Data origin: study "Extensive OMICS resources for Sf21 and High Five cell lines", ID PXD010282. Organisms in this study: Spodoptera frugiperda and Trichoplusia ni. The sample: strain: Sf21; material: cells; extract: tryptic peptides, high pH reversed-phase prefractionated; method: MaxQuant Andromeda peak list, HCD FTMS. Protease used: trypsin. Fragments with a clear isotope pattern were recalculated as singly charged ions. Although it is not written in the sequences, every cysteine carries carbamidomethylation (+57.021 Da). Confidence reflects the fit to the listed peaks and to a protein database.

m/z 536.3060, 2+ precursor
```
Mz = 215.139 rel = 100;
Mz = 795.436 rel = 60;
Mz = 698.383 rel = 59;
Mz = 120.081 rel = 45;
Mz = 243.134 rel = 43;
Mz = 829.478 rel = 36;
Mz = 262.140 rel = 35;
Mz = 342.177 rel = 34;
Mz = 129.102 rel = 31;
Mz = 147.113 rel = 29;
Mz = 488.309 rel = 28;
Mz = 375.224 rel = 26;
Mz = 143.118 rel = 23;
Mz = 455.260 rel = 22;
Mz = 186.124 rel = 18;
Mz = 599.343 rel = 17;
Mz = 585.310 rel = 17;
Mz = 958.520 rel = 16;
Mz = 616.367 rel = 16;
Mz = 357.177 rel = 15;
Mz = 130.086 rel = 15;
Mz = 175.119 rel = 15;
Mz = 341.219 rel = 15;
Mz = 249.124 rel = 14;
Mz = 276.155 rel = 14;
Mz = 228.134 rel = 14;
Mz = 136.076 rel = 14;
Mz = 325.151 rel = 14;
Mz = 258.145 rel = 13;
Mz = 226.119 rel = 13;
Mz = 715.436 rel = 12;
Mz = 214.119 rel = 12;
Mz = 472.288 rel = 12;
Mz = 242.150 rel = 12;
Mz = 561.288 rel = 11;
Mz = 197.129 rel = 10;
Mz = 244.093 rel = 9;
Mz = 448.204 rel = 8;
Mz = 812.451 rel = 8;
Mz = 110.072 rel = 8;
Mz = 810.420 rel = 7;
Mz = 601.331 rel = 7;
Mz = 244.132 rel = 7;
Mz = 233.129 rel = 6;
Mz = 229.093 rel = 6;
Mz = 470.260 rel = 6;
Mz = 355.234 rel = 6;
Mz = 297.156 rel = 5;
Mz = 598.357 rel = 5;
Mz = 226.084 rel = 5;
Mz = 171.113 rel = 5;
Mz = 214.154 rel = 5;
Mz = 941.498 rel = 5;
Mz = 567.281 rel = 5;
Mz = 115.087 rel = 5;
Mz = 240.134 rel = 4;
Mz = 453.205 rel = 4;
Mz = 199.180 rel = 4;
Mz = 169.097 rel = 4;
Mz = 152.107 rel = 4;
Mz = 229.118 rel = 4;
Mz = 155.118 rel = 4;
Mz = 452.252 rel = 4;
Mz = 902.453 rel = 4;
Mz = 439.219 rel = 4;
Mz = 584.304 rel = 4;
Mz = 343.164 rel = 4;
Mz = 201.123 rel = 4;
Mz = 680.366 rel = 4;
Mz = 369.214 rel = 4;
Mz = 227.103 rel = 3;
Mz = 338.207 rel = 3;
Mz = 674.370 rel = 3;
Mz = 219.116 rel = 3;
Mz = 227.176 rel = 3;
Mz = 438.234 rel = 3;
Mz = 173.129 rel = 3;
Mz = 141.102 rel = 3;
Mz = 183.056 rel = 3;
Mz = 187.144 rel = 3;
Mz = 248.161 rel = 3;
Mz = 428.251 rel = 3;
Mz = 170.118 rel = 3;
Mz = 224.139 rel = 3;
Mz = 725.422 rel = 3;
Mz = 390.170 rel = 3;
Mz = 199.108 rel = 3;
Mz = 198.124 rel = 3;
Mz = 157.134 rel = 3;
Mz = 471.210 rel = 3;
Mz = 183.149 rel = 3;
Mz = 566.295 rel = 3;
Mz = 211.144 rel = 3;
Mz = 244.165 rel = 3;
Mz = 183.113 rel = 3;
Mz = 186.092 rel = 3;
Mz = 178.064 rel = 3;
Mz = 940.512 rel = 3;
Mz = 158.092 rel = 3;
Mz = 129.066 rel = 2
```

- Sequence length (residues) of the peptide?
  It has 9 residues.

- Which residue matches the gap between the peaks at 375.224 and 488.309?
  Gap: 113.085 | Match: leucine or isoleucine (L/I) | Residue mass: 113.084

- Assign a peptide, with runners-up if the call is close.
  LENVQLLDK (99%)

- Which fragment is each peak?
  129.102 (y1-H2O), 130.086 (y1-NH3), 147.113 (y1), 215.139 (a2), 243.134 (b2), 244.132 (y2-H2O), 262.140 (y2), 325.151 (int(ENV-H2O)), 341.219 (int(VQL)), 342.177 (int(NVQ)), 343.164 (int(ENV)), 355.234 (int(QLL)), 357.177 (b3), 375.224 (y3), 438.234 (b4-H2O), 439.219 (b4-NH3), 455.260 (int(NVQL)), 470.260 (int(QLLD)), 488.309 (y4), 566.295 (b5-H2O), 567.281 (b5-NH3), 584.304 (b5), 598.357 (y5-H2O), 599.343 (y5-NH3), 616.367 (y5), 680.366 (b6-NH3), 715.436 (y6), 812.451 (y7-NH3), 829.478 (y7), 940.512 (y8-H2O), 941.498 (y8-NH3), 958.520 (y8)

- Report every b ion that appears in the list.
  b2, b3 and b5.

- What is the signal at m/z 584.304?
  m/z 584.304 represents b5, namely the first 5 residues (LENVQ), charge 1+.